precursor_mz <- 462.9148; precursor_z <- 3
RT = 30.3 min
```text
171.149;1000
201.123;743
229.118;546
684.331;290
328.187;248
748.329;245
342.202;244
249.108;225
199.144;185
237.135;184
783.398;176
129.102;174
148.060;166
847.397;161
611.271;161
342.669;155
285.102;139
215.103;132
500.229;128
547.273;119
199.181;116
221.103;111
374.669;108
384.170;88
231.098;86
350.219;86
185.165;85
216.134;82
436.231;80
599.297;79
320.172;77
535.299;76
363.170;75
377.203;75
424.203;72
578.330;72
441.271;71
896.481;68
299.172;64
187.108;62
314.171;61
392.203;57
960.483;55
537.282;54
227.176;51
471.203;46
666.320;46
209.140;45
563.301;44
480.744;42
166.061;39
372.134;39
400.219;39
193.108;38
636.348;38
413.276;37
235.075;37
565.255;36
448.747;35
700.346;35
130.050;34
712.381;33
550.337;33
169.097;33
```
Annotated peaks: y1-H2O+ at 130.050; y1+ at 148.060; a2+ at 171.149; b2+ at 199.144; y2-H2O+ at 231.098; y2+ at 249.108; b3+ at 314.171; int(VDL) at 328.187; int(DLI) at 342.202; y6-CH4SO++ at 342.669; int(IVH) at 350.219; int(M[Oxidation]SK) at 363.170; int(HM[Oxidation]S) at 372.134; y6++ at 374.669; y3+ at 377.203; int(VHM[Oxidation]) at 384.170; y7-CH4SO++ at 392.203; y7++ at 424.203; int(VDLI) at 441.271; y8-CH4SO++ at 448.747; int(VHM[Oxidation]S) at 471.203; y8++ at 480.744; int(HM[Oxidation]SK) at 500.229; y9++ at 537.282; y5-CH4SO+ at 547.273; y5+ at 611.271; y6-CH4SO+ at 684.331; y6+ at 748.329; y7-CH4SO+ at 783.398; y7+ at 847.397; y8-CH4SO+ at 896.481; y8+ at 960.483
ID: VVDLIVHM[Oxidation]SKTE (prob. 99%)
Chemical formula: C60H103N15O20S | Intensity explained: 58% | Bonds covered: 9 of 11 | Precursor neutral mass: 1385.723 Da | Residues whose order the peaks leave open: M8-S9

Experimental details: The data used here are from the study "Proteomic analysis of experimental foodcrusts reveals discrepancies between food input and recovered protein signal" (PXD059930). The protease here was trypsin. Instrument used: Orbitrap Fusion. Fragmentation used: HCD.